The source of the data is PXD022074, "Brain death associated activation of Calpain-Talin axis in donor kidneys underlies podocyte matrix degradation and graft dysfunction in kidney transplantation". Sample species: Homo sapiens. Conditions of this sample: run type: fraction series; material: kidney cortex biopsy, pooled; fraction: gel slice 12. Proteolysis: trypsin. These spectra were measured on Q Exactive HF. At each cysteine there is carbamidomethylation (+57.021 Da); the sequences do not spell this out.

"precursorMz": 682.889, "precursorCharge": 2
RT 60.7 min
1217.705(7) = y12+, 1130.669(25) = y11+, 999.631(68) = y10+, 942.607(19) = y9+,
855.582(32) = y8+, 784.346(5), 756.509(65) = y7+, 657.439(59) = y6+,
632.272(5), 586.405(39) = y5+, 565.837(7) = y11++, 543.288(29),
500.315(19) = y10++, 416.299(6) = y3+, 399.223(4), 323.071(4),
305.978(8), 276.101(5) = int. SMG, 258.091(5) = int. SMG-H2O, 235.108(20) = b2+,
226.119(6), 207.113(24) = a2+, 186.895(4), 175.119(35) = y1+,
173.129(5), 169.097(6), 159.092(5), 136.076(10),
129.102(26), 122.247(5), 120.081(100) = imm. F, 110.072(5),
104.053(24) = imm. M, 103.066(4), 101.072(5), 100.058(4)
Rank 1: FSMGSVVAGLLKR
Match probability: 99%
Alternative assignments: none close
Formula: C61H105N17O16S; Monoisotopic mass: 1363.7646 Da; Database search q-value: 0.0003; From protein: Complex I assembly factor ACAD9, mitochondrial (ACAD9, Q9H845); Observed mass: 1363.763 Da; Residues whose order the peaks leave open: G9-L10, L11-K12